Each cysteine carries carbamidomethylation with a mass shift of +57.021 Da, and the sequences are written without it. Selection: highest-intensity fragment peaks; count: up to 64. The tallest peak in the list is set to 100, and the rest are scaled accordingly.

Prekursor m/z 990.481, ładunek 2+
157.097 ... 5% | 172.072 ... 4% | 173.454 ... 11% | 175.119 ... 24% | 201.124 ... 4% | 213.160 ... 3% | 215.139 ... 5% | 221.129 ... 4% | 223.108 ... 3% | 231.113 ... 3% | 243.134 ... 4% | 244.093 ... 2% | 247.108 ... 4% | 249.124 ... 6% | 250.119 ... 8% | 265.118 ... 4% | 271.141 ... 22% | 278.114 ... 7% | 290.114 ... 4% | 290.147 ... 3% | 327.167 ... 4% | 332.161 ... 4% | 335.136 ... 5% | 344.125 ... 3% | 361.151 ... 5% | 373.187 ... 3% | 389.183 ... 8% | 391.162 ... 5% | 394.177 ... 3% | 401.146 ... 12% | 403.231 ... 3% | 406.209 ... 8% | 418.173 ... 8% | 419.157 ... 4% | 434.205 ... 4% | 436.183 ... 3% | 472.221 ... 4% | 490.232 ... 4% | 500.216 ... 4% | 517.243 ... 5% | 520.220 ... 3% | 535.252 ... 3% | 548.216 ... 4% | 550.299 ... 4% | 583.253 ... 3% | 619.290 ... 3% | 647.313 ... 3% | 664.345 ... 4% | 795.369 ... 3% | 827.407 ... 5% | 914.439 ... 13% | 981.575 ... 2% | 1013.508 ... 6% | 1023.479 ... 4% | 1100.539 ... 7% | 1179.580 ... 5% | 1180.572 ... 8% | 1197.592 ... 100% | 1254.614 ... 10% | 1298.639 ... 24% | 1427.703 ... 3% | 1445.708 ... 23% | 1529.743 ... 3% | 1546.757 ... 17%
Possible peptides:
1) VGNYTFTPSVSYNFLDR	secure
Molecular formula: C91H130N22O28
Share of listed intensity explained: 73%
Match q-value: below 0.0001
Source protein: Organic solvent tolerance protein OstA (HMPREF0397_0253, D5RAL8)
Position in protein: 532-548
Organism: Fusobacterium nucleatum
Precursor neutral mass: 1978.947 Da
Fragment assignments: {"y(1) +R": 175.119, "y(2) +D": 290.147, "y(3) +L": 403.231, "y(4) +F": 550.299, "y(5) +N": 664.345, "y(6) +Y": 827.407, "y(7) +S": 914.439, "y(8) +V": 1013.508, "y(9) +S": 1100.539, "y(10) +P": 1197.592, "y(11) +T": 1298.639, "y(12) +F": 1445.708, "y(13) +T": 1546.757, "b(2) +VG": 157.097, "b(3) +N": 271.141, "b(4) +Y": 434.205, "b(5) +T": 535.252, "y(5)-17": 647.313, "y(10)-18": 1179.580, "y(10)-17": 1180.572, "y(12)-18": 1427.703, "y(13)-17": 1529.743, "b(5)-18": 517.243, "a(4)": 406.209, "internal-GN": 172.072, "internal-TF-28": 221.129, "internal-TF-18": 231.113, "internal-YT-18": 247.108, "internal-TF": 249.124, "internal-NY-28": 250.119, "internal-YT": 265.118, "internal-NY": 278.114, "internal-GNY": 335.136, "internal-GNYT": 436.183, "internal-NFLD": 490.232}

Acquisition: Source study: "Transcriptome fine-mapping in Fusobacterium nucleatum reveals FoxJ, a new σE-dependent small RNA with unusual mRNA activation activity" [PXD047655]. The sample was sourced from Fusobacterium nucleatum subsp. nucleatum ATCC 23726. Sample conditions: strain: ATCC 23726; material: cells; genome: NZ_CP028109.1. Protease for the digest: trypsin. Fragmentation was carried out by HCD, with Orbitrap Fusion as the instrument.